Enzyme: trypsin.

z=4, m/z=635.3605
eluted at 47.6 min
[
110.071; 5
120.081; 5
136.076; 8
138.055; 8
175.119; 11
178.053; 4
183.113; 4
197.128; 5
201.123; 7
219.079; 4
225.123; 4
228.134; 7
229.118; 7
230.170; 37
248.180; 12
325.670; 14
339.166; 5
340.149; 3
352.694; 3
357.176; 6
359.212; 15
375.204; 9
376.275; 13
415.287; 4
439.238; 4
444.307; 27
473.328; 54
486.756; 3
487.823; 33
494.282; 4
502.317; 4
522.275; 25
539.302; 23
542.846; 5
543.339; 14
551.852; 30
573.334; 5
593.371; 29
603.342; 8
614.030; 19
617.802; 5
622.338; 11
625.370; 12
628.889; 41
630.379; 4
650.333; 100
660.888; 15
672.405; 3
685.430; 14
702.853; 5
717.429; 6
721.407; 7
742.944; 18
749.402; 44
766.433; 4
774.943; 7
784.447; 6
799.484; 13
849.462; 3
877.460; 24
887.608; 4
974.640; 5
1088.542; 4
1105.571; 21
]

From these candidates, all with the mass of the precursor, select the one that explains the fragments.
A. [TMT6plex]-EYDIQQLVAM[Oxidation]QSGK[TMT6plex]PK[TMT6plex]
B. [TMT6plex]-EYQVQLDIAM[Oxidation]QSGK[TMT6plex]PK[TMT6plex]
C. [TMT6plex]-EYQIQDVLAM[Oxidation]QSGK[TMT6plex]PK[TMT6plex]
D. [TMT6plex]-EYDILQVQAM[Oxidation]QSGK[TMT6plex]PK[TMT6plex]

B, i.e. [TMT6plex]-EYQVQLDIAM[Oxidation]QSGK[TMT6plex]PK[TMT6plex]. In terms of matched b and y ions, the counts are 11 for A, 17 for B, 15 for C and 11 for D.

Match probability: 99%
Peak labels:
136.076 → immonium Y
201.123 → internal-LD-CO
219.079 → internal-AM[Oxidation]
228.134 → internal-QV
229.118 → internal-LD
230.170 → whole tag
357.176 → internal-QLD
359.212 → b1
376.275 → y1
415.287 → internal-GK[TMT6plex]
444.307 → y4²⁺
473.328 → y2
487.823 → y5²⁺
494.282 → a2
502.317 → internal-SGK[TMT6plex]
522.275 → b2
542.846 → y6-H2O²⁺
543.339 → y6-NH3²⁺
551.852 → y6²⁺
593.371 → y7-CH4SO²⁺
622.338 → a3
625.370 → y7²⁺
628.889 → y8-CH4SO²⁺
630.379 → internal-QSGK[TMT6plex]
650.333 → b3
660.888 → y8²⁺
685.430 → y9-CH4SO²⁺
717.429 → y9²⁺
721.407 → a4
742.944 → y10-CH4SO²⁺
749.402 → b4
766.433 → y10-NH3²⁺
774.943 → y10²⁺
849.462 → a5
877.460 → b5
887.608 → y4
974.640 → y5
1088.542 → b7-NH3
1105.571 → b7